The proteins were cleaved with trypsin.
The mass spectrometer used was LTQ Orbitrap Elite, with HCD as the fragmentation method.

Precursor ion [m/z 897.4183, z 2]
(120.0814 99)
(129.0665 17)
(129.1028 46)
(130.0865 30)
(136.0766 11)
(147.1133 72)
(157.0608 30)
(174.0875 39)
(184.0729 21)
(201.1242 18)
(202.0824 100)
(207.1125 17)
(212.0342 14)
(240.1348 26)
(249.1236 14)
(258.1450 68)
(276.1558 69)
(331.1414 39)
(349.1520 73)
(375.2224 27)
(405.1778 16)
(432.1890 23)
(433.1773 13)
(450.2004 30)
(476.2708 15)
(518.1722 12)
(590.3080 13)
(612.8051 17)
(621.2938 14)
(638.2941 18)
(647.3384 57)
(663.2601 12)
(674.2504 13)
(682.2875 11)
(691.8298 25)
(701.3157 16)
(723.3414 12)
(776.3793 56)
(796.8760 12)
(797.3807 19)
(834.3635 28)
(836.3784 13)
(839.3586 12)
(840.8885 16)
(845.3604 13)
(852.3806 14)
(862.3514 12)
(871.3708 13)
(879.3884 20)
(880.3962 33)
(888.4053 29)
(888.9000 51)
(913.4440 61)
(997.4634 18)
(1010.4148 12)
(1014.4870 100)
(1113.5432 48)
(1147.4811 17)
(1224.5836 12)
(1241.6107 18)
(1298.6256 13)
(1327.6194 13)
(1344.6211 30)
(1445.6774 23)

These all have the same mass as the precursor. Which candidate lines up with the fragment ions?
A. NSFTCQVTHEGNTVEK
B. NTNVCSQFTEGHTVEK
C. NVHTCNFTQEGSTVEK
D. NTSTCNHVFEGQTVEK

A: NSFTCQVTHEGNTVEK.

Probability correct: 0.99
Marked peaks: 120.0814: imm F; 129.1028: y1-H2O+; 130.0865: y1-NH3+; 147.1133: y1+; 174.0875: a2+; 184.0729: b2-H2O+; 201.1242: int. VT; 202.0824: b2+; 249.1236: int. FT; 258.1450: y2-H2O+; 276.1558: y2+; 331.1414: b3-H2O+; 349.1520: b3+; 375.2224: y3+; 432.1890: b4-H2O+; 433.1773: b4-NH3+; 450.2004: b4+; 476.2708: y4+; 590.3080: y5+; 612.8051: y11-NH3++; 647.3384: y6+; 663.2601: b6-H2O+; 723.3414: y13++; 776.3793: y7+; 796.8760: y14++; 797.3807: y14++ iso1; 888.4053: precursor-H2O++; 888.9000: precursor-NH3++; 913.4440: y8+; 997.4634: y9-NH3+; 1014.4870: y9+; 1113.5432: y10+; 1147.4811: b10+; 1224.5836: y11-NH3+; 1241.6107: y11+; 1327.6194: y12-NH3+; 1344.6211: y12+; 1445.6774: y13+